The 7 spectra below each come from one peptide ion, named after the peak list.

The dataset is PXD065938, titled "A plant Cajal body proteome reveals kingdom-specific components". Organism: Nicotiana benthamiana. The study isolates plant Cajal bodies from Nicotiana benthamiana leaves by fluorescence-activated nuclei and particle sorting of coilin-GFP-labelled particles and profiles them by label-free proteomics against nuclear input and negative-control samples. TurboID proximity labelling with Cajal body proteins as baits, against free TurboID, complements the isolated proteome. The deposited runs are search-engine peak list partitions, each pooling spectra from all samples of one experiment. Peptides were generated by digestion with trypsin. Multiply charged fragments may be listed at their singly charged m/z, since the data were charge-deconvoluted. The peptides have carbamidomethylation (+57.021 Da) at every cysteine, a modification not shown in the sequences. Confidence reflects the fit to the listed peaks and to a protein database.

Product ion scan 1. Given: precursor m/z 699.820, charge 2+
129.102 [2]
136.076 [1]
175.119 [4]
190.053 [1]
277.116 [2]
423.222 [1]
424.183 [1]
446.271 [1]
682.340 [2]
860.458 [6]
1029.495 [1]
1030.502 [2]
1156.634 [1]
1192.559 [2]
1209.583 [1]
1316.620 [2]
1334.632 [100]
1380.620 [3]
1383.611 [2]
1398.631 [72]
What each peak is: 175.119 y1, 446.271 y4, 860.458 y7, 1209.583 y10, 190.053 b1, 1029.495 y9-NH3, 1192.559 y10-NH3, 1398.631 parent, 136.076 Y immonium
Ranking:
1. [+42.0106]-M[+15.9949]YADREEALSR - strong
Mods: acetylation on the N-terminus and oxidation on M1
Bonds covered: 4 of 10
Observed mass: 1397.625 Da

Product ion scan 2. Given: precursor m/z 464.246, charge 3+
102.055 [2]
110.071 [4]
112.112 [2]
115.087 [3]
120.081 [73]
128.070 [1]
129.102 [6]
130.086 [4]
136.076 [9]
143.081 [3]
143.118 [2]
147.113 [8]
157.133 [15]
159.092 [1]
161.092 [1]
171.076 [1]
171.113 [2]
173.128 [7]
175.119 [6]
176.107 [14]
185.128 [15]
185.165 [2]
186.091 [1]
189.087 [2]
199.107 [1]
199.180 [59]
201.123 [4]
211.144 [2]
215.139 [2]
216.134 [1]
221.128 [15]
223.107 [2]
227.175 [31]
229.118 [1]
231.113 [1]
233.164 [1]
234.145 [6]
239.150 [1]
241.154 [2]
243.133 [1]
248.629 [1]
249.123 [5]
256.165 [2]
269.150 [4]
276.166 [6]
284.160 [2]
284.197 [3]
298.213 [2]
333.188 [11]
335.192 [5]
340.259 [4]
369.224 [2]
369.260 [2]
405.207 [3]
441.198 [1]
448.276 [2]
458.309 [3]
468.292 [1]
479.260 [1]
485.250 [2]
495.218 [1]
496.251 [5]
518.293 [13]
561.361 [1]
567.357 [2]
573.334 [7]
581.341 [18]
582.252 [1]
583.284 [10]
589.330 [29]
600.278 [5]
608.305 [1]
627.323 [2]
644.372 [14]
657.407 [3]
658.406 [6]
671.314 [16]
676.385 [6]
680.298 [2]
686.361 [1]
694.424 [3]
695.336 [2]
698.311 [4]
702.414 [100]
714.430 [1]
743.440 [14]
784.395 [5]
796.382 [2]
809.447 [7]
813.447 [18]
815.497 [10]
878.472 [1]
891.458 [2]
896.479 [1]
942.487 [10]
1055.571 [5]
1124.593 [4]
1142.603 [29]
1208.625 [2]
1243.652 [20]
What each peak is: 147.113 y1, 234.145 y2, 335.192 y3, 448.276 y4, 561.361 y5, 676.385 y6, 813.447 y7, 942.487 y8, 1055.571 y9, 1142.603 y10, 1243.652 y11, 249.123 b2, 129.102 y1-H2O, 130.086 y1-NH3, 216.134 y2-H2O, 159.092 y3-H2O(2+), 1124.593 y10-H2O, 231.113 b2-H2O, 221.128 a2, 479.260 internal-HDLL, 495.218 internal-LEHD, 102.055 E immonium, 110.071 H immonium, 120.081 F immonium
Ranking:
1. FTSLEHDLLTSK - very strong
Mods: none
Bonds covered: 11 of 11
Observed mass: 1389.716 Da

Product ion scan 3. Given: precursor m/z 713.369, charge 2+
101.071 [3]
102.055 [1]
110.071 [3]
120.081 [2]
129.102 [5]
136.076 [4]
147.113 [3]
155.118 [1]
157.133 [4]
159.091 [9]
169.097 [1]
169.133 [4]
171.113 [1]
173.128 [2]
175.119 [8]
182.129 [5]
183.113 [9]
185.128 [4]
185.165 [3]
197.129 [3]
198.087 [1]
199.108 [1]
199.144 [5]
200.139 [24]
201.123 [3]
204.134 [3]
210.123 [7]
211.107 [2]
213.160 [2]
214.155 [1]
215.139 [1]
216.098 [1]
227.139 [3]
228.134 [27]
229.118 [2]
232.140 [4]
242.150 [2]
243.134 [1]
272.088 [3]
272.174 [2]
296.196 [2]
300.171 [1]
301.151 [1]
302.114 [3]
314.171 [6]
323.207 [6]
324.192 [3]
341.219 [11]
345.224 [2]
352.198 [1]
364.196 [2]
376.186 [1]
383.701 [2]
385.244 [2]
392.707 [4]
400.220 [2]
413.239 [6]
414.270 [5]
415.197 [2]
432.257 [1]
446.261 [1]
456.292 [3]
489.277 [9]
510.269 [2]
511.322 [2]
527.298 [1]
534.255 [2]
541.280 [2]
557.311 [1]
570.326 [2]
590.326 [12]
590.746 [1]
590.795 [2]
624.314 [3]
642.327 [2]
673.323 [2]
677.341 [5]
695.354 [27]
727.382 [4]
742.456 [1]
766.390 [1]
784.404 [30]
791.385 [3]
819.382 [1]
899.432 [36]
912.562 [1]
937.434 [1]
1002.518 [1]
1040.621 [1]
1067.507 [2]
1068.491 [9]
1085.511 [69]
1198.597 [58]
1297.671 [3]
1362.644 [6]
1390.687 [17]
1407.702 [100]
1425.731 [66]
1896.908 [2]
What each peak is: 175.119 y1, 232.140 y2, 345.224 y3, 432.257 y4, 489.277 y5, 590.326 y6, 727.382 y7, 364.196 y7(2+), 784.404 y8, 392.707 y8(2+), 899.432 y9, 1085.511 y10, 1198.597 y11, 1297.671 y12, 228.134 b2, 341.219 b3, 527.298 b4, 642.327 b5, 766.390 y8-H2O, 383.701 y8-H2O(2+), 1067.507 y10-H2O, 1068.491 y10-NH3, 534.255 y10-H2O(2+), 590.795 y11-H2O(2+), 210.123 b2-H2O, 211.107 b2-NH3, 323.207 b3-H2O, 324.192 b3-NH3, 510.269 b4-NH3, 624.314 b5-H2O, 819.382 b7-NH3, 101.071 a1, 200.139 a2, 1425.731 parent, 171.113 internal-IG, 173.128 internal-SI-CO, 183.113 internal-SI-H2O, 185.165 internal-VI-CO, 201.123 internal-SI, 213.160 internal-VI, 272.174 internal-IW-CO, 300.171 internal-IW, 302.114 internal-WD, 415.197 internal-IWD, 110.071 H immonium, 159.091 W immonium
Ranking:
1. QVIWDGHTGSIGR - strong
Mods: none
Bonds covered: 12 of 12
Observed mass: 1424.723 Da

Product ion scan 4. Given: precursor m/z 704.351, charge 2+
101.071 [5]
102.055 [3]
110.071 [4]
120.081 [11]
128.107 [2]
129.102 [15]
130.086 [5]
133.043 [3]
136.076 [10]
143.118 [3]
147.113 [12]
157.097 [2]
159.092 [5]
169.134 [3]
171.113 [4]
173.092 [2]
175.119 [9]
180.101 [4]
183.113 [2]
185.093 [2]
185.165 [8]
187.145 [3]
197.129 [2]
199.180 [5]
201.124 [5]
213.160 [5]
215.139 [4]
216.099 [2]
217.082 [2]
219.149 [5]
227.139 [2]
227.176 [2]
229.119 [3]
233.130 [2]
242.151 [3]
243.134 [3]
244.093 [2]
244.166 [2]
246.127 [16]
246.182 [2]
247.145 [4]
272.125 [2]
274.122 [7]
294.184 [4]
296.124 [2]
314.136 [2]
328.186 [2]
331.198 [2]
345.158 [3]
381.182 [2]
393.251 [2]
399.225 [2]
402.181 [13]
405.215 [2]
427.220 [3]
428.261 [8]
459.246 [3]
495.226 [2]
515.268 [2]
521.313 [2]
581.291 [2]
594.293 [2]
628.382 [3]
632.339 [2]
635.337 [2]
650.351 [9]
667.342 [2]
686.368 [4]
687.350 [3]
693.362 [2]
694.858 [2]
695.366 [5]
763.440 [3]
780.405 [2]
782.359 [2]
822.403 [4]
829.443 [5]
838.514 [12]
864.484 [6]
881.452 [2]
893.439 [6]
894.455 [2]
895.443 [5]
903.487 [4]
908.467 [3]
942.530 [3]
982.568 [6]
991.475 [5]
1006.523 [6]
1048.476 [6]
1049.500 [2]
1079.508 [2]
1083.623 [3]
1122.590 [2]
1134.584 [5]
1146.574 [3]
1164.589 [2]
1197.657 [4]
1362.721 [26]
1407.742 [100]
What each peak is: 147.113 y1, 381.182 y3, 495.226 y4, 594.293 y5, 693.362 y6, 822.403 y7, 893.439 y8, 1006.523 y9, 1134.584 y10, 274.122 b2, 402.181 b3, 515.268 b4, 129.102 y1-H2O, 130.086 y1-NH3, 829.443 y8-CH4SO, 942.530 y9-CH4SO, 133.043 a1, 246.127 a2, 101.071 Q immonium, 102.055 E immonium
Ranking:
1. CLQIAEVVNSM[+15.9949]K - very strong
Mods: oxidation on M11
Bonds covered: 9 of 11
Observed mass: 1406.687 Da

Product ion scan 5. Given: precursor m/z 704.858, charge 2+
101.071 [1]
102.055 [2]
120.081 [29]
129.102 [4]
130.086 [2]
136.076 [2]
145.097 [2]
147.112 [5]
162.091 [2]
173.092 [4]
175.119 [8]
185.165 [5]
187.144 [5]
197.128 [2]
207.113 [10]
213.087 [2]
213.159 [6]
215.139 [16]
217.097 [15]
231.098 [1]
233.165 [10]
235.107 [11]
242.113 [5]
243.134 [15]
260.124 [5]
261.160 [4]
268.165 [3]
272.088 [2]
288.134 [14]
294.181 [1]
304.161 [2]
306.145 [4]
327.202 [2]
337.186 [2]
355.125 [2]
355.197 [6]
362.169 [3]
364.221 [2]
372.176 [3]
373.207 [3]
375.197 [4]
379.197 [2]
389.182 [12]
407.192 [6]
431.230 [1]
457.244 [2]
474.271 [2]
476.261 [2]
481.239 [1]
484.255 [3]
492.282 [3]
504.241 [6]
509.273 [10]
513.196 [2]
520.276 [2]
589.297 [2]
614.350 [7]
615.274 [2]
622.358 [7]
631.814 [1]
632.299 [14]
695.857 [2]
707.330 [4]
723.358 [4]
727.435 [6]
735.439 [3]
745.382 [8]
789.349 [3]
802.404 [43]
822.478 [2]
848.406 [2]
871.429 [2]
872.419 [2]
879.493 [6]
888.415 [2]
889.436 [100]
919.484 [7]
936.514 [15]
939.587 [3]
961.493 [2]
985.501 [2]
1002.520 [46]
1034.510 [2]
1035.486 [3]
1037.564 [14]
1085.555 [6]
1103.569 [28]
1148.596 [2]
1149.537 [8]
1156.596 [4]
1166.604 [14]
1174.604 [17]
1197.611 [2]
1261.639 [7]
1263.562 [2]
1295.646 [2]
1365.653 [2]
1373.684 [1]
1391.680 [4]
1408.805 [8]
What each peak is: 175.119 y1, 304.161 y2, 375.197 y3, 504.241 y4, 632.299 y5, 745.382 y6, 802.404 y7, 889.436 y8, 1002.520 y9, 1103.569 y10, 1174.604 y11, 1261.639 y12, 235.107 b2, 306.145 b3, 407.192 b4, 520.276 b5, 1034.510 b10, 615.274 y5-NH3, 871.429 y8-H2O, 985.501 y9-NH3, 1085.555 y10-H2O, 1156.596 y11-H2O, 217.097 b2-H2O, 288.134 b3-H2O, 389.182 b4-H2O, 589.297 b6-H2O, 207.113 a2, 379.197 a4, 492.282 a5, 695.857 parent-H2O(2+), 145.097 internal-AT-CO, 173.092 internal-AT, 187.144 internal-TL-CO, 197.128 internal-TL-H2O, 215.139 internal-TL, 242.113 internal-SAT-H2O, 260.124 internal-SAT, 373.207 internal-SATL, 101.071 Q immonium, 102.055 E immonium, 120.081 F immonium
Ranking:
1. FSATLSGLQEAER - very strong
Mods: none
Bonds covered: 12 of 12
Observed mass: 1407.701 Da

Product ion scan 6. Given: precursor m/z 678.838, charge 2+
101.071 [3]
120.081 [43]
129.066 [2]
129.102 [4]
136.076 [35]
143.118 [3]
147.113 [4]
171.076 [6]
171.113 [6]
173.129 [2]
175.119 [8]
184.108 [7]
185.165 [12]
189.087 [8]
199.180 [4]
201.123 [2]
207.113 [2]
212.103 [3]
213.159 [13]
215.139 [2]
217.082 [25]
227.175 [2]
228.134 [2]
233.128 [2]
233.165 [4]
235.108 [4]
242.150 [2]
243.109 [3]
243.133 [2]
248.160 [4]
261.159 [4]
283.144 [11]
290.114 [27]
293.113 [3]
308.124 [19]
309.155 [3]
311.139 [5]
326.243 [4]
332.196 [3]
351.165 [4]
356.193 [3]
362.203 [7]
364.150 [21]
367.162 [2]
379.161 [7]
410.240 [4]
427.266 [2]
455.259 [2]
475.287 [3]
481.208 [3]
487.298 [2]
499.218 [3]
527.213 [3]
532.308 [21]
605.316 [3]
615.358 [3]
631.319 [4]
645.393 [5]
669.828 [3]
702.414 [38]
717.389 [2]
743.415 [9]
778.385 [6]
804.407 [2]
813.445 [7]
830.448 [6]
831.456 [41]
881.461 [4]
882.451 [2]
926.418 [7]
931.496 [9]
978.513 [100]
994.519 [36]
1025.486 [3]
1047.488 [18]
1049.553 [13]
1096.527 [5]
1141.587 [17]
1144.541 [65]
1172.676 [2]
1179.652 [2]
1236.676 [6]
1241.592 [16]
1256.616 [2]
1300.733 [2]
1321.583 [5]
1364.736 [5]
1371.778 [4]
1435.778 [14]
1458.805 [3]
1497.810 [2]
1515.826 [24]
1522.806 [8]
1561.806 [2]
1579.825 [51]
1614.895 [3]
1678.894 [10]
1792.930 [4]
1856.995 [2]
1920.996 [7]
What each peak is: 147.113 y1, 605.316 y5, 881.461 y7, 978.513 y8, 1049.553 y9, 308.124 b3, 379.161 b4, 129.102 y1-H2O, 290.114 b3-H2O, 351.165 a4, 669.828 parent-H2O(2+), 136.076 Y immonium
Ranking:
1. GSYAPYLEESLK - strong
Mods: none
Bonds covered: 5 of 11
Observed mass: 1355.661 Da

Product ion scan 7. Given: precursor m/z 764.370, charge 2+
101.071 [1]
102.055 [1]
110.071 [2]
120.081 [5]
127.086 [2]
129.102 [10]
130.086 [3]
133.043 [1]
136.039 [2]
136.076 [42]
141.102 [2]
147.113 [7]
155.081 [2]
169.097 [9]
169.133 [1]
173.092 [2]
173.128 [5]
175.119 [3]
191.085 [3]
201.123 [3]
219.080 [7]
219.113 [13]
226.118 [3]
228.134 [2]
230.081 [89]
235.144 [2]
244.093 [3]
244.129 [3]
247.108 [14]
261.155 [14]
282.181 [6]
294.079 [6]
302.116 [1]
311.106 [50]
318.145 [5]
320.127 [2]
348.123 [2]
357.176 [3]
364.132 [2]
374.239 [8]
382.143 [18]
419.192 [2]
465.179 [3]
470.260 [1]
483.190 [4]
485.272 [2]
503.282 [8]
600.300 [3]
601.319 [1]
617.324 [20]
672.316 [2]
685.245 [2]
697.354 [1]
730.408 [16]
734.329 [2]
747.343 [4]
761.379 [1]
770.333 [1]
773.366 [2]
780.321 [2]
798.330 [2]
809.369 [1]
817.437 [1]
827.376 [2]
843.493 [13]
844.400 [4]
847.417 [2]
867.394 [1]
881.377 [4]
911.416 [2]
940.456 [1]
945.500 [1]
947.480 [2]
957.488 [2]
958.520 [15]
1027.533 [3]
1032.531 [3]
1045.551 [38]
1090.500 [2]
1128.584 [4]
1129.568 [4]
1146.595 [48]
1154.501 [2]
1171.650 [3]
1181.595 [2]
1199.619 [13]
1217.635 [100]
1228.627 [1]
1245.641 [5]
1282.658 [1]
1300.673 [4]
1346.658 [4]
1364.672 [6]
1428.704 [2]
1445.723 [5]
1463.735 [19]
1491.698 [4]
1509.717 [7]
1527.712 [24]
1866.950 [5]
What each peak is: 147.113 y1, 261.155 y2, 374.239 y3, 503.282 y4, 617.324 y5, 730.408 y6, 843.493 y7, 958.520 y8, 1045.551 y9, 1146.595 y10, 1217.635 y11, 1364.672 y12, 311.106 b2, 382.143 b3, 483.190 b4, 685.245 b6, 798.330 b7, 911.416 b8, 1154.501 b10, 129.102 y1-H2O, 130.086 y1-NH3, 244.129 y2-NH3, 485.272 y4-H2O, 600.300 y5-NH3, 1027.533 y9-H2O, 1128.584 y10-H2O, 1129.568 y10-NH3, 1199.619 y11-H2O, 1300.673 y12-CH4SO, 1346.658 y12-H2O, 247.108 b2-CH4SO, 318.145 b3-CH4SO, 364.132 b3-H2O, 419.192 b4-CH4SO, 465.179 b4-H2O, 780.321 b7-H2O, 847.417 b8-CH4SO, 1090.500 b10-CH4SO, 770.333 a7, 155.081 internal-AT-H2O, 173.092 internal-AT, 191.085 internal-M[+15.9949]A-CO, 219.080 internal-M[+15.9949]A, 228.134 internal-LN, 244.093 internal-NE, 302.116 internal-M[+15.9949]AT-H2O, 320.127 internal-M[+15.9949]AT, 357.176 internal-LNE, 470.260 internal-LLNE, 102.055 E immonium, 136.076 Y immonium
Ranking:
1. YM[+15.9949]ATSDLLNELNK - very strong
Mods: oxidation on M2
Bonds covered: 12 of 12
Observed mass: 1526.725 Da